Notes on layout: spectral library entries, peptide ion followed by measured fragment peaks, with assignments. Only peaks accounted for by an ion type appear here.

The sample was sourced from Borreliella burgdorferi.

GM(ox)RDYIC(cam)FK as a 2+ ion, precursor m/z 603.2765
86.097|83 (immonium L/I)
120.081|222 (immonium F)
129.102|210 (y1-H2O)
130.086|127 (y1-NH3)
133.043|118 (immonium C(cam))
136.076|28 (immonium Y)
147.113|203 (y1)
276.171|34 (y2-H2O)
294.182|195 (y2)
412.194|47 (b4-CH4SO)
437.186|26 (y3-NH3)
454.213|173 (y3)
476.192|37 (b4)
567.297|28 (y4)
571.278|1000 (parent-CH4SO^2)
575.259|62 (b5-CH4SO)
611.261|21 (a5)
639.257|84 (b5)
688.342|234 (b6-CH4SO)
724.346|76 (a6)
730.362|50 (y5)
752.341|174 (b6)
845.388|47 (y6)
848.373|227 (b7-CH4SO)
884.377|33 (a7)
912.371|118 (b7)
984.462|33 (y7-NH3)
995.441|124 (b8-CH4SO)
1031.446|54 (a8)
1059.441|34 (b8)
Assignment confidence: 99%